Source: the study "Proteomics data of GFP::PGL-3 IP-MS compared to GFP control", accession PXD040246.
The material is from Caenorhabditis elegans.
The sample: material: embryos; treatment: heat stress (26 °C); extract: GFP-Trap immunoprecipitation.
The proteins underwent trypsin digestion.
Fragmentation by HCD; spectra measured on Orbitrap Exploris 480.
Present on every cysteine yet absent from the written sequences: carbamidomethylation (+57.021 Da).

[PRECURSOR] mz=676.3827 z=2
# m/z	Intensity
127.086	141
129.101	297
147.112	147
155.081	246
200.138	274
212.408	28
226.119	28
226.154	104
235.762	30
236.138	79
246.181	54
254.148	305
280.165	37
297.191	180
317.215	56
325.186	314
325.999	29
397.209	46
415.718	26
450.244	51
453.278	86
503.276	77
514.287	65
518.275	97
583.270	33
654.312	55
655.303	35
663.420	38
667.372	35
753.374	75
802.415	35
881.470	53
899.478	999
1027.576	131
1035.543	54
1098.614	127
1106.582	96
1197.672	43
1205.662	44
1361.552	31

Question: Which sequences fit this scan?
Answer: GPVAKPLADADAVK (high, 99%)

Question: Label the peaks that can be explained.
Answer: 899.478 -> y9, 325.186 -> b4, 254.148 -> b3, 129.101 -> y1-H2O, 200.138 -> internal AK, 155.081 -> b2, 297.191 -> a4, 147.112 -> y1, 127.086 -> a2, 1027.576 -> y10, 1098.614 -> y11, 226.154 -> a3, 518.275 -> b11++, 1106.582 -> b12, 453.278 -> b5, 236.138 -> b3-H2O, 503.276 -> y5, 514.287 -> y10++, 317.215 -> y3, 246.181 -> y2, 1035.543 -> b11, 881.470 -> y9-H2O, 450.244 -> y9++, 397.209 -> internal PLAD, 1205.662 -> b13, 1197.672 -> y12, 663.420 -> b7, 802.415 -> y8, 667.372 -> p-H2O++, 583.270 -> internal PLADAD

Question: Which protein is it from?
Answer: Protein disulfide-isomerase 2 (pdi-2, Q17770), residues 130 to 143.

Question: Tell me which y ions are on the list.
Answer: y1, y2, y3, y5, y8, y9, y10, y11 and y12.